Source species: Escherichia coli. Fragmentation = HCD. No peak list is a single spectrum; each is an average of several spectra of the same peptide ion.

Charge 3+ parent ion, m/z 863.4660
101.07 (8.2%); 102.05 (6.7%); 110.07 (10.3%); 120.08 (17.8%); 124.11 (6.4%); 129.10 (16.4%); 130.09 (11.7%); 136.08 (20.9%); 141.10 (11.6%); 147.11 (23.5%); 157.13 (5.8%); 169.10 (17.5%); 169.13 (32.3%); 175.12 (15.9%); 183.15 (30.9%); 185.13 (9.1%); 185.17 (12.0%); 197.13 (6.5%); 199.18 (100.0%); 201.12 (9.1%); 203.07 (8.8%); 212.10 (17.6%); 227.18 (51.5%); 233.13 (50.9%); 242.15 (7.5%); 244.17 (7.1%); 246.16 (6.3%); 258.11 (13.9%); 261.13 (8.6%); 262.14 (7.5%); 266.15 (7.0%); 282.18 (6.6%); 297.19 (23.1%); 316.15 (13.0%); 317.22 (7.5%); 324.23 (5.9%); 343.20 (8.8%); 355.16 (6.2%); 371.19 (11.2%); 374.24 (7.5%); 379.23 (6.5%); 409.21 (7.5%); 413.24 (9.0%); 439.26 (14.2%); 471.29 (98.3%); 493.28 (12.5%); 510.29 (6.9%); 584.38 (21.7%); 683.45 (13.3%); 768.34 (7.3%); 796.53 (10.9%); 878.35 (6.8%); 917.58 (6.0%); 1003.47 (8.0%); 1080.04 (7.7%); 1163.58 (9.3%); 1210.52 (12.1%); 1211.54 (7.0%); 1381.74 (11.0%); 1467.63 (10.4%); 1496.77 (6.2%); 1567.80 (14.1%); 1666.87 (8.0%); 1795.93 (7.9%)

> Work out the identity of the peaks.
147.11 y1 +K | 317.22 y3 +GI | 374.24 y4 +G | 471.29 y5 +P | 584.38 y6 +L | 683.45 y7 +V | 796.53 y8 +I | 1381.74 y13 | 1496.77 y14 +D | 1567.80 y15 +A | 1666.87 y16 +V | 1795.93 y17 +E | 227.18 b2 +LL | 413.24 b4 +AD | 129.10 y1-H2O | 130.09 y1-NH3 | 199.18 a2 | 141.10 int AP-CO | 157.13 int LA-CO | 169.10 int AP | 185.13 int LA | 212.10 int PGG | 258.11 int ADA | 282.18 int APL | 355.16 int ADAP | 371.19 int LADA | 439.26 int PLVE | 102.05 imm(E) | 136.08 imm(Y)

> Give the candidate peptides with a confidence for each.
LLADAPLVEVADGEYDVIVLPGGIK with a sodium ion in place of a proton (+21.982 Da) (unlocalised) - near certain

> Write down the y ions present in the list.
y1, y3, y4, y5, y6, y7, y8, y13, y14, y15, y16 and y17.

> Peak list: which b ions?
b2 and b4.

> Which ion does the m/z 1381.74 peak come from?
The peak at m/z 1381.74 belongs to y13, i.e. the last 13 residues (GEYDVIVLPGGIK), charge 1+.

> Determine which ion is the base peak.
mz=199.18; ion=a2; description=the first 2 residues (LL), charge 1+, minus CO